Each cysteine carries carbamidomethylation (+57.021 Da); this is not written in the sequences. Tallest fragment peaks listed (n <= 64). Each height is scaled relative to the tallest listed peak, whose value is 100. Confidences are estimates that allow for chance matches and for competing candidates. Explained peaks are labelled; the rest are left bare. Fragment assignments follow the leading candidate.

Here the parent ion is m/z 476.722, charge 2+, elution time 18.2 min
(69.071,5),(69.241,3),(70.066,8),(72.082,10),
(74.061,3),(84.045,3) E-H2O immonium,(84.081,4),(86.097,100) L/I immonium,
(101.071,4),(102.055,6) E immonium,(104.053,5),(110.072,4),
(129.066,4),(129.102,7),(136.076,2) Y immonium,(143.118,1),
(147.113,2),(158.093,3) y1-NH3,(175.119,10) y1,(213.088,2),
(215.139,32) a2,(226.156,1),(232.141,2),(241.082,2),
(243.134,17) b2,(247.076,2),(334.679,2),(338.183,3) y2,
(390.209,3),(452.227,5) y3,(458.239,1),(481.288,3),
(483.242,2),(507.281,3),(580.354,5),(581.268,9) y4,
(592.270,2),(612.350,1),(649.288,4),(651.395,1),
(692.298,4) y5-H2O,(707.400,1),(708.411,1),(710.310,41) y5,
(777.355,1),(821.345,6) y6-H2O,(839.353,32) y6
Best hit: IEEENYR
Est. probability: 0.99
Formula: C40H61N11O16; Explained intensity: 73%; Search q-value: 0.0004

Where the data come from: Origin (species): Methylocystis hydrogenophila. Sample conditions: strain: SC2; material: cells. Proteins were digested with trypsin. Spectra were acquired on Q Exactive.